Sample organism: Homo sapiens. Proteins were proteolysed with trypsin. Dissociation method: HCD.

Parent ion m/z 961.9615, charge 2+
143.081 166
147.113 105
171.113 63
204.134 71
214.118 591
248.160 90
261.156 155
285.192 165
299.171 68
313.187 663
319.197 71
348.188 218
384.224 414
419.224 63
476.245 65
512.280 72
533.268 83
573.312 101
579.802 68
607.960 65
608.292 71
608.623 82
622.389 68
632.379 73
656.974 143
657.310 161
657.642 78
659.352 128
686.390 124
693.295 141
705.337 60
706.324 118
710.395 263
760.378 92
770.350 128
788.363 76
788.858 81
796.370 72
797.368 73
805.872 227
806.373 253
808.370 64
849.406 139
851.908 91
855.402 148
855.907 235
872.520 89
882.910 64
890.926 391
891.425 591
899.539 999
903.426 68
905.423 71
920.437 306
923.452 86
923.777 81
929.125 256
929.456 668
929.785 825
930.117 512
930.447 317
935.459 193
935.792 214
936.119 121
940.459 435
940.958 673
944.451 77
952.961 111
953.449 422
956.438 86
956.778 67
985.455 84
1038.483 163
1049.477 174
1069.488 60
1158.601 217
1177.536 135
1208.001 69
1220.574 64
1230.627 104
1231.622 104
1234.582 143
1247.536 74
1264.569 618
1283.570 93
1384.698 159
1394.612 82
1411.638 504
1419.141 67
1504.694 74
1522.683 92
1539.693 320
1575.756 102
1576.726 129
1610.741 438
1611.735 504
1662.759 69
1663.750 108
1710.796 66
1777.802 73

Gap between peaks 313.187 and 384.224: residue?
A gap of 71.037 fits alanine (A), residue mass 71.037.

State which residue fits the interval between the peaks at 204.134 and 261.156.
The gap equals 57.022 and corresponds to glycine (G), which has a residue mass of 57.021.

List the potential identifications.
[+43.0058]-VAVAQFSQEARC[+57.0215]GGASGGK
ID confidence: confident, 99%

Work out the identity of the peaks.
- 147.113: y1
- 204.134: y2
- 261.156: y3
- 348.188: y4
- 419.224: y5
- 476.245: y6
- 533.268: y7
- 693.295: y8
- 849.406: y9
- 920.437: y10
- 1049.477: y11
- 1177.536: y12
- 1264.569: y13
- 1411.638: y14
- 706.324: y14²⁺
- 1539.693: y15
- 770.350: y15²⁺
- 1610.741: y16
- 805.872: y16²⁺
- 855.402: y17²⁺
- 890.926: y18²⁺
- 143.081: b1
- 214.118: b2
- 313.187: b3
- 384.224: b4
- 512.280: b5
- 659.352: b6
- 1230.627: b11
- 1504.694: b14
- 788.363: b15²⁺
- 1662.759: b16
- 1247.536: y13-NH3
- 1394.612: y14-NH3
- 1522.683: y15-NH3
- 285.192: a3
- 952.961: prec-H2O²⁺
- 953.449: prec-NH3²⁺
- 171.113: int. AV
- 299.171: int. VAQ
- 788.858: b15²⁺+i
- 806.373: y16²⁺+i
- 855.907: y17²⁺+i
- 891.425: y18²⁺+i
- 1231.622: b11+i
- 1611.735: y16+i
- 1663.750: b16+i

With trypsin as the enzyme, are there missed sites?
1 (after R11).

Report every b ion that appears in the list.
b1, b2, b3, b4, b5, b6, b11, b14, b15 and b16.